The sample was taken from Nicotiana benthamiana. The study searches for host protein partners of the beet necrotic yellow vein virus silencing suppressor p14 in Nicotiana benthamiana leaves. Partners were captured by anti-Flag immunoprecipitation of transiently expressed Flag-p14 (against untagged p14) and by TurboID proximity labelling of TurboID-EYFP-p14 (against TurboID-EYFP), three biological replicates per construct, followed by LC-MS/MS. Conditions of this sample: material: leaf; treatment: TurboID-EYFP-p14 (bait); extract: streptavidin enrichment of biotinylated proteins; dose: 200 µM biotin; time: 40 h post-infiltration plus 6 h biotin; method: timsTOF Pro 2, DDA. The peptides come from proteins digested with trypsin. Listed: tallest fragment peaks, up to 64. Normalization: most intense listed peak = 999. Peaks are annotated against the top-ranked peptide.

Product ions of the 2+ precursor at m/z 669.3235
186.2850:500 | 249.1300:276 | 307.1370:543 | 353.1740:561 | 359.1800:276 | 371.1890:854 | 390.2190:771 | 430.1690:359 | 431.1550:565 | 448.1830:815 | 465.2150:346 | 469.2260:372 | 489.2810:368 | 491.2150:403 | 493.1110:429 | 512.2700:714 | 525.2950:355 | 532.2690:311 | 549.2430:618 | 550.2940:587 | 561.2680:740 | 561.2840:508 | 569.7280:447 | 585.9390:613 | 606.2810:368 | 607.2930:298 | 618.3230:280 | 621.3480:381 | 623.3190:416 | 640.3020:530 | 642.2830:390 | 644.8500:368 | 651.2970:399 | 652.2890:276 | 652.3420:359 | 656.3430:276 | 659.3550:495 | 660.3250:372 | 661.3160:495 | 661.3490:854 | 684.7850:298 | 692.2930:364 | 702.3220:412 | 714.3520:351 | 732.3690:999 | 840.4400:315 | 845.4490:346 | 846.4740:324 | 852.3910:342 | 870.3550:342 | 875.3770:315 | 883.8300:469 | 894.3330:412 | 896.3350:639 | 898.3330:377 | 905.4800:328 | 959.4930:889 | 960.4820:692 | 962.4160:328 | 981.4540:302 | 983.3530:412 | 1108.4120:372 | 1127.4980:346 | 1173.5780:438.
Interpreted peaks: 489.2810 is y5, 618.3230 is y6, 732.3690 is y7, 845.4490 is y8, 959.4930 is y9, 606.2810 is b6, 714.3520 is y7-H2O, 702.3220 is b7-H2O, 660.3250 is parent-H2O(2+)
Top candidate: TGGYNINEVAGSR
Match confidence: probable
PTMs: none; Matched intensity: 15%; Bond coverage: 5 of 12; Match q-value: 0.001; Order taken from the database: T1-Y4, V9-R13